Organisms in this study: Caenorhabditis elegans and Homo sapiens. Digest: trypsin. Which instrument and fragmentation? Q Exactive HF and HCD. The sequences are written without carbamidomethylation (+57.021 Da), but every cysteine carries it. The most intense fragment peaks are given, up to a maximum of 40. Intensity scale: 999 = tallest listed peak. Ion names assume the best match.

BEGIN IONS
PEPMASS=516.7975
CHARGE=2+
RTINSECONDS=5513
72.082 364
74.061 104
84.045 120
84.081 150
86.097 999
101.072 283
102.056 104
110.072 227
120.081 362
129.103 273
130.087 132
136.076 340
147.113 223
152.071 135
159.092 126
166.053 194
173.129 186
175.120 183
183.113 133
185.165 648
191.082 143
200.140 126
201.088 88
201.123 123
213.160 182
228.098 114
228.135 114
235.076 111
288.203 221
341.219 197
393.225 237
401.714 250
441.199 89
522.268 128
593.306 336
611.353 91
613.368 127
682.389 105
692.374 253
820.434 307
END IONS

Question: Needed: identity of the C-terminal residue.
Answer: The residue is alanine (A).

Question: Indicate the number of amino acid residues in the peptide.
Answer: It contains 9 residues.

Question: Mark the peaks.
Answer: y3 393.225, y4 522.268, y5 593.306, y6 692.374, y7 820.434, b2 213.160, b3 341.219, y7-H2O^2 401.714, a2 185.165, int(VQ-CO) 200.140, int(AE) 201.088, int(VQ) 228.135, imm. V 72.082, imm. E-H2O 84.045, imm. L/I 86.097, imm. Q 101.072, imm. E 102.056, imm. F 120.081

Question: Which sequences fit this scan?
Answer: LVQVAEFRA
Probability: 0.99
Competing matches: none close

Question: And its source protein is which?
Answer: MPN domain-containing protein (CELE_F25H2.4, Q93568, Caenorhabditis elegans), residues 188 to 196.

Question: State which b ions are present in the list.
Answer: b2 and b3.

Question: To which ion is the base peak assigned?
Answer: Assignment for m/z 86.097: imm. L/I, i.e. the immonium ion of leucine or isoleucine.

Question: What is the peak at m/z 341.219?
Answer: It is b3 at m/z 341.219: the first 3 residues (LVQ), charge 1+.